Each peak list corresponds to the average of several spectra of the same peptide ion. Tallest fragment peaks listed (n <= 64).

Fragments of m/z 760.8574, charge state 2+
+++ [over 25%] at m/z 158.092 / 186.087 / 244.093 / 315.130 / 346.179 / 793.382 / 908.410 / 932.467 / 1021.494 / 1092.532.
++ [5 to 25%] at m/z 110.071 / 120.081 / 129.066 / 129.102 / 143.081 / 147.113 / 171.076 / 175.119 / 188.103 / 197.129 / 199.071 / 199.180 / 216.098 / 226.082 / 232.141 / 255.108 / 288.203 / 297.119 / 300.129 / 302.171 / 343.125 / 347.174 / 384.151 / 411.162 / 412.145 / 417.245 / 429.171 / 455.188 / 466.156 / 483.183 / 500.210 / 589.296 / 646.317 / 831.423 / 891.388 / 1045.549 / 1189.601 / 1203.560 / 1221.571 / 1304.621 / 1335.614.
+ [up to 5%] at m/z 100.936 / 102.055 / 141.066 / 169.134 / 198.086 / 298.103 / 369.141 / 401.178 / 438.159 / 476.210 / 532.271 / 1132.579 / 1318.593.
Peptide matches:
#1 N(deam)TDGSLTLELEDGR (prob. 99%)
Theoretical neutral mass: 1519.7002 Da
Intensity explained: 22%
Cleavages seen: 11 of 13
Protein match: Glutathione reductase (gor, P06715)
Taxon: Escherichia coli
Stretches of unproven order: N1-T2, L8-E9
Assigned peaks:
Imm-E 102.055
y1-17 158.092
y1 175.119
b2-18 199.071
y2 232.141
SLT internal 302.171
y3 347.174
y4 476.210
y5 589.296
y7 831.423
y8 932.467
y9 1045.549
y10 1132.579
y11 1189.601
y12 1304.621

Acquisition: The analysed material came from Escherichia coli. The method of fragmentation was HCD.